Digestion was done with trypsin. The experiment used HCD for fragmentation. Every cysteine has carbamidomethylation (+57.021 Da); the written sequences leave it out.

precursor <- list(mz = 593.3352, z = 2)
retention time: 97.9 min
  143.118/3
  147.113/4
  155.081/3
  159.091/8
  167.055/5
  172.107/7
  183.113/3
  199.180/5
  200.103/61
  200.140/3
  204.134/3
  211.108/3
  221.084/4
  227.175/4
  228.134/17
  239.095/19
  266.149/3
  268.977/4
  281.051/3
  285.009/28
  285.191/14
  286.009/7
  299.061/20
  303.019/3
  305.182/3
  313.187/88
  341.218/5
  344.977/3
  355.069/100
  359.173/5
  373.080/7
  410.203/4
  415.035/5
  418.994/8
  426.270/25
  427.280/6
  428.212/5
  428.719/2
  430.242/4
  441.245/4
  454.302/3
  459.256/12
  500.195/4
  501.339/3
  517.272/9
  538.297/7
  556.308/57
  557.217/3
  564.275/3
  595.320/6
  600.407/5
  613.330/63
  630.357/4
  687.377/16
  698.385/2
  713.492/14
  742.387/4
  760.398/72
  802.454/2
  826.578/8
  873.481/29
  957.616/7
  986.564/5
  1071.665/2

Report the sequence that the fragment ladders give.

Precursor (2+) at m/z 593.3352: neutral mass 1184.656 Da.

y ions read from the C-terminal end; the starting point is water plus a proton (19.018):
y1 147.113: +128.095 = K
y2 204.134: +57.021 = G
y3 305.182: +101.048 = T
y5 459.256: +154.074 = possibly G + P (order not shown)
y6 556.308: +97.052 = P
y7 613.330: +57.022 = G
y8 760.398: +147.068 = F
y9 873.481: +113.083 = L/I
y10 986.564: +113.083 = L/I
Between the last y ion and the whole peptide (MH+): 199.10 = possibly A + Q (order not shown)

From a start of one proton (1.007), the b ions read from the N-terminal end:
b2 200.103: +199.096 = possibly A + Q (order not shown)
b3 313.187: +113.084 = L/I
b4 426.270: +113.083 = L/I
b6 630.357: +204.087 = possibly F + G (order not shown)

Combined: [199.096 Da]LLFGP[154.074 Da]TGK. These steps give only the mass of each gap. Each L may be isoleucine.

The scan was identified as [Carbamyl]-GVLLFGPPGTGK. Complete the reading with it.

199.096: [Carbamyl]-GV, 199.096 by calculation
154.074: PG, 154.074 by calculation
Peptide mass: 1184.655 Da (calculated).

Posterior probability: 0.99
Peak identities: {"y1": 147.11, "y2": 204.13, "y3": 305.18, "y5": 459.26, "y6": 556.31, "y7": 613.33, "y8": 760.40, "y9": 873.48, "y10": 986.56, "b2": 200.10, "b3": 313.19, "b4": 426.27, "b6": 630.36, "y5-H2O": 441.25, "y6-H2O": 538.30, "y7-H2O": 595.32, "y8-H2O": 742.39, "a2": 172.11, "a3": 285.19, "internal GP": 155.08, "internal LL-CO": 199.18, "internal LL": 227.18, "internal PPGTG": 410.20}